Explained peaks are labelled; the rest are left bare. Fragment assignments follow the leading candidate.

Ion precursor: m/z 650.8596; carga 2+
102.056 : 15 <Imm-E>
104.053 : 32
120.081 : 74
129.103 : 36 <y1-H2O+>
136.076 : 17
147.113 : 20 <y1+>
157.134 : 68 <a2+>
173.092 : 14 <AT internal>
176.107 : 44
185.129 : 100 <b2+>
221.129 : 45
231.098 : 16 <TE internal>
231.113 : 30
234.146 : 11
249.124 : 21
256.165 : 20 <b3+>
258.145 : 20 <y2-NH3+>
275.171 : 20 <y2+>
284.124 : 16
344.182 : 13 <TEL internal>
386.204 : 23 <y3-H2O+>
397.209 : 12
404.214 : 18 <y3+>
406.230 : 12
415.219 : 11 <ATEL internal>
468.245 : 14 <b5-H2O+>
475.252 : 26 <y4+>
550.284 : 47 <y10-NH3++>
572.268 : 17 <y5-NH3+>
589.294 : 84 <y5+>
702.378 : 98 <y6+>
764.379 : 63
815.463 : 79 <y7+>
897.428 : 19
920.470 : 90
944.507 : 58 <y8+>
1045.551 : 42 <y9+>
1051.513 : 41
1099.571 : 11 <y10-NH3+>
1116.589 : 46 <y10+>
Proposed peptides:
* LAATELINAEQK	99%
Molecular formula: C56H97N15O20 | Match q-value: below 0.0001 | Observed mass: 1299.705 Da | Order not fixed by the main ion series: L1-A2

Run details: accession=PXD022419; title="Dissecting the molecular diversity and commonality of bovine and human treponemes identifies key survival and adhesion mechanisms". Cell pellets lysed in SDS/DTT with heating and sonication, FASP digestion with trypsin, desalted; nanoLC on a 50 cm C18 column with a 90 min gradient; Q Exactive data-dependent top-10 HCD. Sample details: organism: Treponema phagedenis; material: cell pellet. Digestion protease: trypsin. The instrument was Q Exactive.